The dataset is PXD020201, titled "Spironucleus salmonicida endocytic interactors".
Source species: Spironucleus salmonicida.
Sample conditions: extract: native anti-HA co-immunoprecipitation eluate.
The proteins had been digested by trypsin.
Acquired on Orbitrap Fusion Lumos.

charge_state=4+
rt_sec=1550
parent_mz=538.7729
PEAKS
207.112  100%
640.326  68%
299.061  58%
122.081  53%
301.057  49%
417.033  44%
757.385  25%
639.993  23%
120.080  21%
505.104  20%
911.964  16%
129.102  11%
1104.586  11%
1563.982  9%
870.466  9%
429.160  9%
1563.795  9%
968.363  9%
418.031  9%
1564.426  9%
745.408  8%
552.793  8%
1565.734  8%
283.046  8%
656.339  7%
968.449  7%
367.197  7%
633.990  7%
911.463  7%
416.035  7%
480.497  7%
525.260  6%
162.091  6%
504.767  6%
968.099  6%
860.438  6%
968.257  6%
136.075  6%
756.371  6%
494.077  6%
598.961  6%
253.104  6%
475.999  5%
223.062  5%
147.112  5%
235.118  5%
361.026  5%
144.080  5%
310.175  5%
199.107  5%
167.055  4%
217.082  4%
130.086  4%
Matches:
* SFPTDDSKVAPHLTAFAGYK, high
Elemental formula: C99H146N24O30; Share of listed intensity explained: 35%; Backbone bonds with an ion: 10 of 19; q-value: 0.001; From protein: Ribosomal protein L3 (SS50377_14282, V6LM36); Species: Spironucleus salmonicida; Precursor neutral mass: 2151.062 Da; Stretches of unproven order: S1-F2, P3-T4, S7-A10, P11-H12, A15-A17
Peaks accounted for: {"207.112": "a_2", "757.385": "y_7", "639.993": "y_18(3+)", "120.080": "imm(F)", "129.102": "y_1-18", "1104.586": "y_10", "870.466": "y_8", "429.160": "int. PTDD", "745.408": "y_14(2+)", "552.793": "y_10(2+)", "656.339": "y_6", "367.197": "y_3", "860.438": "y_16(2+)", "136.075": "imm(Y)", "147.112": "y_1", "310.175": "y_2", "130.086": "y_1-17"}